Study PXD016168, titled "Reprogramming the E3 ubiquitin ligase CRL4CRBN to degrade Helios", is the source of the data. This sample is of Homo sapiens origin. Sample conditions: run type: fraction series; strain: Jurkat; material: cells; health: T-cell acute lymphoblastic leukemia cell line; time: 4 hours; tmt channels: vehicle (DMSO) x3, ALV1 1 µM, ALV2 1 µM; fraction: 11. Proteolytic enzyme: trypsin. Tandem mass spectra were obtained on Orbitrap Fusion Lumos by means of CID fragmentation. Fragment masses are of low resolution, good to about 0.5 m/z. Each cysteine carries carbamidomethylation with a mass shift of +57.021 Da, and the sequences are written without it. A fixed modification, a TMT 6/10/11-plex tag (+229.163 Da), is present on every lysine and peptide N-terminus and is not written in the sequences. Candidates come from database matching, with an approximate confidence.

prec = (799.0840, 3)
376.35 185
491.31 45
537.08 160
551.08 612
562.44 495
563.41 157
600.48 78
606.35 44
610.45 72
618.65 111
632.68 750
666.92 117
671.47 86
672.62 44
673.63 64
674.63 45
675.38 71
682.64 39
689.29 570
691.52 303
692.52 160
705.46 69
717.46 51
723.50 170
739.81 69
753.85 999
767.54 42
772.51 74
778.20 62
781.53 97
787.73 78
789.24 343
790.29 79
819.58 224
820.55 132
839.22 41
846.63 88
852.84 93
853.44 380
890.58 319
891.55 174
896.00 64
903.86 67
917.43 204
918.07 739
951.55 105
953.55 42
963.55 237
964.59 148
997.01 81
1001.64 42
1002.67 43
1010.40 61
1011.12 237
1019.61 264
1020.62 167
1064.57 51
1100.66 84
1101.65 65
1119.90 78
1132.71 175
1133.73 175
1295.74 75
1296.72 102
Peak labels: y1 at 376.35 | b7++ at 551.08 | y2 at 562.44 | y2 isotope at 563.41 | b3 at 600.48 | b8++ at 632.68 | b4 at 671.47 | b4 isotope at 672.62 | b9++ at 689.29 | y3 at 691.52 | y3 isotope at 692.52 | b10++ at 753.85 | a5 at 772.51 | b11++ at 789.24 | y4 at 819.58 | y4 isotope at 820.55 | b12++ at 852.84 | y5 at 890.58 | y5 isotope at 891.55 | b13++ at 917.43 | b6 at 963.55 | b6 isotope at 964.59 | y6-NH3 at 1002.67 | y6 at 1019.61 | y6 isotope at 1020.62 | b7 at 1100.66 | b7 isotope at 1101.65 | y7 at 1132.71 | y8 at 1295.74
First choice: LQEAEYHYLEAQEWK
Est. probability: 99%
PTMs: only the fixed ones | Molecular formula: C105[13C]8H165N23[15N]2O32 | Theoretical neutral mass: 2394.2262 Da | Precursor mass error: +1.7 ppm | Intensity explained: 65% | Cleavages seen: 11 of 14 | Observed mass: 2394.230 Da | Order not shown by the fragments: L1-E3, E5-Y6